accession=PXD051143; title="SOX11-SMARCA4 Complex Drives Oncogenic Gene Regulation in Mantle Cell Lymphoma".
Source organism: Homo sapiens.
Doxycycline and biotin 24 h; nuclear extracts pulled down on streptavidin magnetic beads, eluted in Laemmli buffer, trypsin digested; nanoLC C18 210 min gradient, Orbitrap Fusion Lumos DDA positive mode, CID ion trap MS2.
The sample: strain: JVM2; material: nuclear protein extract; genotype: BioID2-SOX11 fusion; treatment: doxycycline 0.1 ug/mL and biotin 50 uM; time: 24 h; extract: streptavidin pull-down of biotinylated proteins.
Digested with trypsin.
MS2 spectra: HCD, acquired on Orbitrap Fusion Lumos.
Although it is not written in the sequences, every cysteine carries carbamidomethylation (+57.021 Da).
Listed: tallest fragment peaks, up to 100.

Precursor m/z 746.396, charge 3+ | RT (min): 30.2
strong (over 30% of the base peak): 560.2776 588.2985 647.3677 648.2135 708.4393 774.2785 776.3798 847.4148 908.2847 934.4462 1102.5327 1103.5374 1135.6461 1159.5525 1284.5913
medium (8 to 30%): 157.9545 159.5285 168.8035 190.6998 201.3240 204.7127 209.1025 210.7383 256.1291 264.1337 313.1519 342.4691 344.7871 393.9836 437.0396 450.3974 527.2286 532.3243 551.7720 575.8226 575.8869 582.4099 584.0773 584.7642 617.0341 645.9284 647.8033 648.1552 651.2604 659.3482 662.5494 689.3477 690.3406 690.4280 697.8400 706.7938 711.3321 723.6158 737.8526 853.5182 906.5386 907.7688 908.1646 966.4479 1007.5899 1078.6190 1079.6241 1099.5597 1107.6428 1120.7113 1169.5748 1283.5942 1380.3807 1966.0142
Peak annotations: 588.2985 = y6 | 689.3477 = y7 +T | 776.3798 = y8 +S | 847.4148 = y9 +A | 934.4462 = y10 +S | 1102.5327 = y12 +PA | 551.7720 = y12 2+ | 1159.5525 = y13 +G | 708.4393 = b6 | 906.5386 = b8 +PT | 1007.5899 = b9 +T | 1078.6190 = b10 +A | 1135.6461 = b11 +G | 690.4280 = b6-H2O | 256.1291 = internal-PAS | 313.1519 = internal-GPAS | 1079.6241 = b10 isotope
Best hit: IRPLEVPTTAGPASASTPTDGAK
Reliability: 90%
Formula: C96H161N27O34
Theoretical neutral mass: 2236.1699 Da
Bond coverage: 10 of 22
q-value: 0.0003
Taxon: Homo sapiens
Measured neutral mass: 2236.166 Da